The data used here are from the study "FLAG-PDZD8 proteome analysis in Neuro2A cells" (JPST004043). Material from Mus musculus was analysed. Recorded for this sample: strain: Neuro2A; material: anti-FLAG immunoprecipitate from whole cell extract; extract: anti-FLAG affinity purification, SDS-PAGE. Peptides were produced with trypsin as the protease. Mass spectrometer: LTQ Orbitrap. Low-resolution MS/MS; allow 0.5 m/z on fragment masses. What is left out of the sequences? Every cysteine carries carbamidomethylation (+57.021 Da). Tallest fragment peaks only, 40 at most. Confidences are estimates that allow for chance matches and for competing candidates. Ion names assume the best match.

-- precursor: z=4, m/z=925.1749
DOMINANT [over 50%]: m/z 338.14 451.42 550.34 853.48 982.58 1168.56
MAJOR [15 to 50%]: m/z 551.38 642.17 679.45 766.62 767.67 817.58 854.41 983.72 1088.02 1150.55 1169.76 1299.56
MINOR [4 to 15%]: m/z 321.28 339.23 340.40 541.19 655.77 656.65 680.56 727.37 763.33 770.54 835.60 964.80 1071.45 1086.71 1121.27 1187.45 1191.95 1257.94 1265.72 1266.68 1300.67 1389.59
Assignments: 338.14 -> y2 | 451.42 -> y3 | 550.34 -> y4 | 679.45 -> y5 | 766.62 -> y6 | 853.48 -> y7 | 982.58 -> y8 | 1168.56 -> y9 | 1299.56 -> y10 | 964.80 -> y16++ | 1086.71 -> y18++ | 770.54 -> b7 | 1265.72 -> b24++ | 1121.27 -> b31+++ | 321.28 -> y2-NH3 | 835.60 -> y7-H2O | 1150.55 -> y9-H2O | 551.38 -> y4 13C | 680.56 -> y5 13C | 767.67 -> y6 13C | 854.41 -> y7 13C | 983.72 -> y8 13C | 1300.67 -> y10 13C
Call: QEGVKDLPSESSAPTKDSSDDPQMWESSEVLYR (0.90)
Mods: none
Error: -0.9 ppm
Share of listed intensity explained: 77%
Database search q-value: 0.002
Protein's organism: Mus musculus
Neutral mass: 3696.670 Da
Residues the ladder does not order: Q1-L7, P8-T15, K16-D17, S18-Q23, Y32-R33